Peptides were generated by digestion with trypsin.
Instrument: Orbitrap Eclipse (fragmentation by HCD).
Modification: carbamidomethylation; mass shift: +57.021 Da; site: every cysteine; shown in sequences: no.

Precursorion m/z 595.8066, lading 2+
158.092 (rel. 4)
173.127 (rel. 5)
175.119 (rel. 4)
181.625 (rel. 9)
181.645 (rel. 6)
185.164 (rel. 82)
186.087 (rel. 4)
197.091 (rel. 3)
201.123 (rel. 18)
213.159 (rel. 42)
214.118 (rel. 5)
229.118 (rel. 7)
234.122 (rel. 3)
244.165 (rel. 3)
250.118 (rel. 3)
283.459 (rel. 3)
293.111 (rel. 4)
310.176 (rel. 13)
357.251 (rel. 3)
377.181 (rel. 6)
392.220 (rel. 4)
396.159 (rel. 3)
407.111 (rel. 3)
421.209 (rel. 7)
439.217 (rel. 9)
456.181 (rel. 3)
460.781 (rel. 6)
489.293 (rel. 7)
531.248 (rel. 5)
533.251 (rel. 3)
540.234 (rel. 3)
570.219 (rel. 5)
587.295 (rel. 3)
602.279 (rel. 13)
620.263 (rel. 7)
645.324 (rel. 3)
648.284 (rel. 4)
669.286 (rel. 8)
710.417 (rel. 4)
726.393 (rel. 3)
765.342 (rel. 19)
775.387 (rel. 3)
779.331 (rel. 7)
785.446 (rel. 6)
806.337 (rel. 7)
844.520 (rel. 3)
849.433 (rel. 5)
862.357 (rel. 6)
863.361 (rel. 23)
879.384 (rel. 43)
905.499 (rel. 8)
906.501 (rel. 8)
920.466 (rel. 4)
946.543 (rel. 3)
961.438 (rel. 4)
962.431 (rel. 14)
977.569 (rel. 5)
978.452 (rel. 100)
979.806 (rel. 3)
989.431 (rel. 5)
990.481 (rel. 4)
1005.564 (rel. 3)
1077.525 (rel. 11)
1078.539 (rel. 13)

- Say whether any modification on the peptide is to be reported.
  No, none.

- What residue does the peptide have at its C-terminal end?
  Lysine, K.

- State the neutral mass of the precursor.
  The calculation (m/z − 1.00728) × 2 returns 1189.599 Da.

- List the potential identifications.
  LVVNYYEYK, probability 99%

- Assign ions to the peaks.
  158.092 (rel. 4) unassigned
173.127 (rel. 5) unassigned
175.119 (rel. 4) unassigned
181.625 (rel. 9) unassigned
181.645 (rel. 6) unassigned
185.164 (rel. 82) a2
186.087 (rel. 4) unassigned
197.091 (rel. 3) unassigned
201.123 (rel. 18) unassigned
213.159 (rel. 42) b2
214.118 (rel. 5) int VN
229.118 (rel. 7) unassigned
234.122 (rel. 3) unassigned
244.165 (rel. 3) unassigned
250.118 (rel. 3) unassigned
283.459 (rel. 3) unassigned
293.111 (rel. 4) int YE
310.176 (rel. 13) y2
357.251 (rel. 3) unassigned
377.181 (rel. 6) int VNY
392.220 (rel. 4) unassigned
396.159 (rel. 3) unassigned
407.111 (rel. 3) unassigned
421.209 (rel. 7) y3-H2O
439.217 (rel. 9) y3
456.181 (rel. 3) unassigned
460.781 (rel. 6) unassigned
489.293 (rel. 7) unassigned
531.248 (rel. 5) unassigned
533.251 (rel. 3) unassigned
540.234 (rel. 3) unassigned
570.219 (rel. 5) int NYYE
587.295 (rel. 3) parent-NH3++
602.279 (rel. 13) y4
620.263 (rel. 7) unassigned
645.324 (rel. 3) unassigned
648.284 (rel. 4) unassigned
669.286 (rel. 8) unassigned
710.417 (rel. 4) unassigned
726.393 (rel. 3) unassigned
765.342 (rel. 19) y5
775.387 (rel. 3) unassigned
779.331 (rel. 7) unassigned
785.446 (rel. 6) unassigned
806.337 (rel. 7) unassigned
844.520 (rel. 3) unassigned
849.433 (rel. 5) unassigned
862.357 (rel. 6) y6-NH3
863.361 (rel. 23) unassigned
879.384 (rel. 43) y6
905.499 (rel. 8) unassigned
906.501 (rel. 8) unassigned
920.466 (rel. 4) unassigned
946.543 (rel. 3) unassigned
961.438 (rel. 4) unassigned
962.431 (rel. 14) unassigned
977.569 (rel. 5) unassigned
978.452 (rel. 100) y7
979.806 (rel. 3) unassigned
989.431 (rel. 5) unassigned
990.481 (rel. 4) unassigned
1005.564 (rel. 3) unassigned
1077.525 (rel. 11) y8
1078.539 (rel. 13) unassigned
Likely also present: DIVGWSENDR (2+, m/z 595.77): 175.119: y1, 229.118: b2, 620.263: y5, 806.337: y6, 863.361: y7, 962.431: y8